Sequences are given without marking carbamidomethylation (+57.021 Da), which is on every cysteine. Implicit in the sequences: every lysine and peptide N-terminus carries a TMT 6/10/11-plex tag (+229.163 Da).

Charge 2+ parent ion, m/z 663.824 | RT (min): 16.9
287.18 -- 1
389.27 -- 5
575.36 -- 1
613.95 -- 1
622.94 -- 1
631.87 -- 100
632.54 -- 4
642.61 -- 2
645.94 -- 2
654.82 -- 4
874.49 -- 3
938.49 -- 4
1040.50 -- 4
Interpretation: ESEM(+15.99)TDLTR
Posterior probability: 0.90
Theoretical neutral mass: 1325.6336 Da
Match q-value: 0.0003
Protein match: Cell division cycle-associated protein 2 (CDCA2, Q69YH5)
Measured neutral mass: 1325.633 Da
Interpreted peaks:
- 389.27: y3
- 938.49: b6
- 654.82: prec-H2O++
- 575.36: b3

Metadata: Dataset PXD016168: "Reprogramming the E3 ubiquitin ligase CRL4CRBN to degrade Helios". Organism: Homo sapiens. Sample conditions: run type: fraction series; strain: Jurkat; material: cells; health: T-cell acute lymphoblastic leukemia cell line; time: 4 hours; tmt channels: vehicle (DMSO) x3, ALV1 1 µM, ALV2 1 µM; fraction: 23. Protein digestion was performed with trypsin. For these measurements the instrument was Orbitrap Fusion Lumos and fragmentation was done by CID. Fragment m/z values are accurate only to about 0.5.